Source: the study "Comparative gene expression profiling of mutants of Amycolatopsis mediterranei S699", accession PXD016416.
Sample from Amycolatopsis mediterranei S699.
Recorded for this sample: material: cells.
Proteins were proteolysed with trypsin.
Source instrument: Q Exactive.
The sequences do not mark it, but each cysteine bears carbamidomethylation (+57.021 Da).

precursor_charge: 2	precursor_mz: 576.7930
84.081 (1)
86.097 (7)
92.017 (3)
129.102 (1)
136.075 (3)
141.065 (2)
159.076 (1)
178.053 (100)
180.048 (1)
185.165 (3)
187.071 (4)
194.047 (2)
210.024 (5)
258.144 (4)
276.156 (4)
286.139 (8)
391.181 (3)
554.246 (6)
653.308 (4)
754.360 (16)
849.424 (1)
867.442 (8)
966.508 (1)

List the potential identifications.
ADVLTVYDEK
Estimated probability: 99%

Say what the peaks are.
754.360  y6
867.442  y7
286.139  b3
86.097  imm L/I
554.246  y4
276.156  y2
187.071  b2
258.144  a3
653.308  y5
391.181  y3
136.075  imm Y
159.076  a2
129.102  y1-18
966.508  y8
849.424  y7-18
84.081  imm K-17